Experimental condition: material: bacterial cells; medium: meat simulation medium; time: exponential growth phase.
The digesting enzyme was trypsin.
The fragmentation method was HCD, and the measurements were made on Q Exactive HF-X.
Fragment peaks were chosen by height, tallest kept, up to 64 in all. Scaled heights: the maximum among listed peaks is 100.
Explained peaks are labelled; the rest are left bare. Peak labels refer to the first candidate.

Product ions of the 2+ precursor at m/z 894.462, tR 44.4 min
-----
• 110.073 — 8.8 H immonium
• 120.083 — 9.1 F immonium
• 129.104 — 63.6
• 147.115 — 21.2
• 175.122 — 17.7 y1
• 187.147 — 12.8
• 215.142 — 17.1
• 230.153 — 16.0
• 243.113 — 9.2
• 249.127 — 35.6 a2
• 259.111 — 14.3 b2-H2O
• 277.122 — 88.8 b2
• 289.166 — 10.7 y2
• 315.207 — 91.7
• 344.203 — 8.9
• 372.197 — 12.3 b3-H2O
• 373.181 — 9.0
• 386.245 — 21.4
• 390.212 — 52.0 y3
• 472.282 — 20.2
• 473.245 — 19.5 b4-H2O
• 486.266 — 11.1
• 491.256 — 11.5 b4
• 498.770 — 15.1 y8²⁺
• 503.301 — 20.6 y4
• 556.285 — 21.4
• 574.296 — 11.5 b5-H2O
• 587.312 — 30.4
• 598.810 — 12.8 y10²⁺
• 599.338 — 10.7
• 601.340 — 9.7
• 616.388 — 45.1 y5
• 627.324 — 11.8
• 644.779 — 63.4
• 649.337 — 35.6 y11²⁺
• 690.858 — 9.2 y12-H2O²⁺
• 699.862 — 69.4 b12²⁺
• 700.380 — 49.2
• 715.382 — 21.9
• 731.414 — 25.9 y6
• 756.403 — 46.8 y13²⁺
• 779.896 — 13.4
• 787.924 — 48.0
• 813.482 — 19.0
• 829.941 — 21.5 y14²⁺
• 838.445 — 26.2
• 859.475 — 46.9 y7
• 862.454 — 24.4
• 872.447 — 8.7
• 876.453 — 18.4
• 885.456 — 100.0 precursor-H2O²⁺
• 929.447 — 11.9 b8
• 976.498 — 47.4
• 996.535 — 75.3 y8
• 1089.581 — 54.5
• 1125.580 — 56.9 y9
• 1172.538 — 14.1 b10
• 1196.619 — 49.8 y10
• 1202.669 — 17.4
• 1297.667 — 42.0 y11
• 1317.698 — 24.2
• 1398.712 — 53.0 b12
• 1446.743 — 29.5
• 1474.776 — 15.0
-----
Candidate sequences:
1. EFITTAEHQDLLTNR (99%)
Mods: none
Monoisotopic mass: 1786.8850 Da
Matched intensity: 55%
Species: Carnobacterium maltaromaticum
Measured neutral mass: 1786.909 Da
Probably mixed in: ITKEDILNFNGSAAPAK [z=2] - y1 147.115, b2 215.142, y3 315.207, y4 386.245, b4 472.282, b5 587.312, y7 601.340, y8 715.382, b7 813.482, y9 862.454, y10 976.498, y11 1089.581, y12 1202.669, y13 1317.698, y14 1446.743, b14 1474.776